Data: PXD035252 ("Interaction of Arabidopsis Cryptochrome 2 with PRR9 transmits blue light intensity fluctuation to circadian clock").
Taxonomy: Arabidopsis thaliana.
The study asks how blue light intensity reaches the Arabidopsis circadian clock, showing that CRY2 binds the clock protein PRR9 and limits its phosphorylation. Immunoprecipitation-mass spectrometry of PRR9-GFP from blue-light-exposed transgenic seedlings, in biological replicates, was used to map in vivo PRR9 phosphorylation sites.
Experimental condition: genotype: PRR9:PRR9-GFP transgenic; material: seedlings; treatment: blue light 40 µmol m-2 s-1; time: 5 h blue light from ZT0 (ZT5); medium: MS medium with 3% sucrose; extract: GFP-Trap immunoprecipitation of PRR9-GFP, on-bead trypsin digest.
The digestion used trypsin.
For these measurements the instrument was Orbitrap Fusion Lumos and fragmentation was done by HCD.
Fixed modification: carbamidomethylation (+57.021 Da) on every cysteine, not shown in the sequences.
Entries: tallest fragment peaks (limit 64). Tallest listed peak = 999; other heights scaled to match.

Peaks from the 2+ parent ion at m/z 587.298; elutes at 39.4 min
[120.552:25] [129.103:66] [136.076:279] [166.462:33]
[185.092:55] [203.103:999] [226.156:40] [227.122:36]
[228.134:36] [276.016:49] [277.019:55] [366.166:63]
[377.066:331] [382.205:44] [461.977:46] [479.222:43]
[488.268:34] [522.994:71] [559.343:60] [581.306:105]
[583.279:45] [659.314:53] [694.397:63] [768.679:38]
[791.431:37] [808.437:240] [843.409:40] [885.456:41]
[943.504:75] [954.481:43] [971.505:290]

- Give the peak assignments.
  - Imm-Y, 136.076
- y2-H2O, 185.092
- y2, 203.103
- b2, 226.156
- int. NL, 228.134
- y3, 366.166
- b6, 581.306
- int. PGNLNY, 659.314
- b7, 694.397
- b8, 808.437
- y8-H2O, 843.409
- a9, 943.504
- b9-NH3, 954.481
- b9, 971.505

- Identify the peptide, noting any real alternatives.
  KPSPGNLNYPS
Confidence: confident, 99%